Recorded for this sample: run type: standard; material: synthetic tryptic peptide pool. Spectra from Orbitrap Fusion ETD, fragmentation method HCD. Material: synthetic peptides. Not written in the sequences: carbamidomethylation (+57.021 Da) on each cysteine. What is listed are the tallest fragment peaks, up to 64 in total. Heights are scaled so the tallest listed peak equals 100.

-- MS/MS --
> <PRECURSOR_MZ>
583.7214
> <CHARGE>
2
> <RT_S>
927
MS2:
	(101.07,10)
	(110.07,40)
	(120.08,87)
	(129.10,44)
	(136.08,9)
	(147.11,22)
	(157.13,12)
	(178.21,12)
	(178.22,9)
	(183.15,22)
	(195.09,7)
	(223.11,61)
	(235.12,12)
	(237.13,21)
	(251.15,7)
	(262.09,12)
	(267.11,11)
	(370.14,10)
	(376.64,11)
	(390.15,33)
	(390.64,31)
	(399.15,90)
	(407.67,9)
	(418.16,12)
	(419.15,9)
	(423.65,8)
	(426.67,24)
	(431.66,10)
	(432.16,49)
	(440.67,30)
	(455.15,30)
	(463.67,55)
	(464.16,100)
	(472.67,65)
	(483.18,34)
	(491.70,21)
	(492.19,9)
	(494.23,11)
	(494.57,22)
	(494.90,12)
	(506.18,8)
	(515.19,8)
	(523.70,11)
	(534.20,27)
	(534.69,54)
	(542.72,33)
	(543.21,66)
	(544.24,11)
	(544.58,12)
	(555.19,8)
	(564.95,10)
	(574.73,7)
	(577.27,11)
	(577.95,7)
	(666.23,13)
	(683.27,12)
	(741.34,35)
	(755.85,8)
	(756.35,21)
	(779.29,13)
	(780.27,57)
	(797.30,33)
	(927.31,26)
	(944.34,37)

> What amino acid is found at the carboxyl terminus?
G, glycine.

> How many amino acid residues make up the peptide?
It contains 9 residues.

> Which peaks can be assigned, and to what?
b7-NH3 2+ = 464.16; b6 2+ = 399.15; immonium F = 120.08; b7 2+ = 472.67; y2 = 223.11; b6-NH3 = 780.27; b7-H2O 2+ = 463.67; immonium H = 110.07; b7 = 944.34; b6-H2O 2+ = 390.15; b6 = 797.30; b6-NH3 2+ = 390.64; b7-NH3 = 927.31; b6-H2O = 779.29; b5-NH3 = 666.23; int. NM[Oxidation] = 262.09; b5 = 683.27; int. HE = 267.11; y3 = 370.14; a1 = 101.07; b4 = 555.19

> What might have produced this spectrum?
1. QCHEQNM[Oxidation]FG: almost certain, 99%